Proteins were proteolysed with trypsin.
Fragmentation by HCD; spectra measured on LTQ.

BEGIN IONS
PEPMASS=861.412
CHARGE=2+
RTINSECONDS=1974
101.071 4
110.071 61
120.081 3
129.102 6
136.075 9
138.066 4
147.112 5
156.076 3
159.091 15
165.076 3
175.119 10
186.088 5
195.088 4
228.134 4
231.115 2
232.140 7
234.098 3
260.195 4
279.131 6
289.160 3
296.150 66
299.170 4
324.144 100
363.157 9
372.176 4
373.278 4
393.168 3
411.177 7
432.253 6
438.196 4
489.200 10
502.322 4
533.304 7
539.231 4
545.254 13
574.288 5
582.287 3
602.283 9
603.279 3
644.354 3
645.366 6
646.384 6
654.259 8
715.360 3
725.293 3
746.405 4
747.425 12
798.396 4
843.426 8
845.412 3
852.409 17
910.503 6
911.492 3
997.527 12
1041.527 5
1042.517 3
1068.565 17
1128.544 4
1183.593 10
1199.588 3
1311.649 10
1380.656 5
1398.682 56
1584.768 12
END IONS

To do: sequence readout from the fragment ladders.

The precursor has m/z 861.412 and charge 2+, which gives a neutral mass of 1720.809 Da.

y-ion ladder, read starting at the C-terminus, from H2O plus a proton (19.018):
y1 175.119: +156.101 = R
y2 232.140: +57.021 = G
y4 432.253: +200.113 = possibly L/I + S, or T + V
y5 533.304: +101.051 = T
y6 646.384: +113.080 = L/I
y7 747.425: +101.041 = T
y8 910.503: +163.078 = Y
y9 997.527: +87.024 = S
y10 1068.565: +71.038 = A
y11 1183.593: +115.028 = D
y12 1311.649: +128.056 = Q
y13 1398.682: +87.033 = S
y14 1584.768: +186.086 = W
Going from the last y ion to the whole peptide (MH+): 137.05 = H

b series read N-terminus first; origin at a proton (1.007):
b2 324.144: +323.137 = possibly H + W
b3 411.177: +87.033 = S
b4 539.231: +128.054 = Q
b5 654.259: +115.028 = D
b6 725.293: +71.034 = A

Together the steps give HWSQDASYTLT<200.113>GR, with each open stretch written as its mass. L stands for leucine or isoleucine, which have the same mass.

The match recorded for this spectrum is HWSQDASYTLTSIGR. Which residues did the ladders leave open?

SI weighs 200.116, for the gap of 200.113.
Total: 1720.817 Da calculated, 1720.809 Da from the precursor.

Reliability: secure, 99%
Annotated peaks: 324.144 is b2+; 296.150 is a2+; 110.071 is imm(H); 1398.682 is y13+; 1068.565 is y10+; 852.409 is p-H2O++; 159.091 is imm(W); 747.425 is y7+; 1584.768 is y14+; 997.527 is y9+; 1183.593 is y11+; 175.119 is y1+; 1311.649 is y12+; 136.075 is imm(Y); 654.259 is b5+; 533.304 is y5+; 232.140 is y2+; 411.177 is b3+; 432.253 is y4+; 910.503 is y8+; 646.384 is y6+; 1380.656 is y13-H2O+; 101.071 is imm(Q); 539.231 is b4+; 725.293 is b6+; 393.168 is b3-H2O+